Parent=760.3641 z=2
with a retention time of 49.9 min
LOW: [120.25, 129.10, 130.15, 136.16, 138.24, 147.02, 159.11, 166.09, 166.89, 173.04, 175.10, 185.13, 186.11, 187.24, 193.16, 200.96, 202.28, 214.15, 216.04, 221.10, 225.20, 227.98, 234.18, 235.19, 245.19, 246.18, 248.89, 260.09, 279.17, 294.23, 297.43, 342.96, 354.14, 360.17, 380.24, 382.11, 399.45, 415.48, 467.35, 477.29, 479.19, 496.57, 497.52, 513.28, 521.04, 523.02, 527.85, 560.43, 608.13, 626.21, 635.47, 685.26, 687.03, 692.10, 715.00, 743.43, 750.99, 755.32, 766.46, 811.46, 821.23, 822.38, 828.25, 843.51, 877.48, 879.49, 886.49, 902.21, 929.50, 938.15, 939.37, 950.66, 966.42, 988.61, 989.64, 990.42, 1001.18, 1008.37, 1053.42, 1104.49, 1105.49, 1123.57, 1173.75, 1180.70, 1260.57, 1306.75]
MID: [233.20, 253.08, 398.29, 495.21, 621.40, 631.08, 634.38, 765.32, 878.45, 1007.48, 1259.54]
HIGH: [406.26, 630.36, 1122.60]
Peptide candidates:
  FIHDELMLDGSSR, probability 0.99
Share of listed intensity explained: 59%
Labelled peaks: 175.10 is y1, 406.26 is y4, 634.38 is y6, 765.32 is y7, 878.45 is y8, 1007.48 is y9, 1122.60 is y10, 1259.54 is y11, 630.36 is y11++, 687.03 is y12++, 398.29 is b3, 513.28 is b4, 755.32 is b6, 886.49 is b7, 245.19 is y2-NH3, 1104.49 is y10-H2O, 621.40 is y11-H2O++, 380.24 is b3-H2O, 495.21 is b4-H2O, 233.20 is a2, 399.45 is b3 isotope, 635.47 is y6 isotope, 766.46 is y7 isotope, 879.49 is y8 isotope, 1008.37 is y9 isotope, 1123.57 is y10 isotope, 1260.57 is y11 isotope

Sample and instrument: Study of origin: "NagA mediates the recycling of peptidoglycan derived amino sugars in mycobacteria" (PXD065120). Species sampled: Mycolicibacterium smegmatis. The sample: material: whole cells; medium: Middlebrook 7H9; time: mid-exponential phase (OD600 0.8); genotype: nagA deletion mutant. The proteins were cleaved with trypsin. Note that the instrument was Orbitrap Fusion. Fragment m/z values are accurate only to about 0.5.